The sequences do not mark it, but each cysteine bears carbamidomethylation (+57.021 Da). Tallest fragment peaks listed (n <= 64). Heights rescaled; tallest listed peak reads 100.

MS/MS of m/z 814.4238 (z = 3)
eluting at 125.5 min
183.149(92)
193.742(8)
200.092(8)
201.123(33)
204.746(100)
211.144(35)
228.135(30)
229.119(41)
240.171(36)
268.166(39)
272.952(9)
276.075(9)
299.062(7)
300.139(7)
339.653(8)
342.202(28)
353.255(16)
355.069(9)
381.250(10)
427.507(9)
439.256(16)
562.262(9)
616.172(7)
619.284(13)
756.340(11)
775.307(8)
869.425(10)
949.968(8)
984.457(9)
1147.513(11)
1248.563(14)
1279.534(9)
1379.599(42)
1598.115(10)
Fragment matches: 562.262 [y4] | 619.284 [y5 +G] | 756.340 [y6 +H] | 869.425 [y7 +L] | 984.457 [y8 +D] | 1147.513 [y9 +Y] | 1248.563 [y10 +T] | 1379.599 [y11 +M] | 268.166 [b3 +IGP] | 381.250 [b4 +I] | 240.171 [a3] | 353.255 [a4] | 342.202 [int. ILD] | 439.256 [int. PILD]
First choice: IGPILDILNLMTYDLHGNWDK - 0.98
Modifications: none; Formula: C112H173N27O32S; Calculated mass: 2440.2461 Da; Mass error: +1.4 ppm; Bonds covered: 10 of 20; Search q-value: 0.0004; Measured neutral mass: 2440.250 Da; Order not fixed by the main ion series: I1-P3, L5-L10, N18-K21

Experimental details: Proteins were subjected to digestion with trypsin. The peptides were measured on Q Exactive.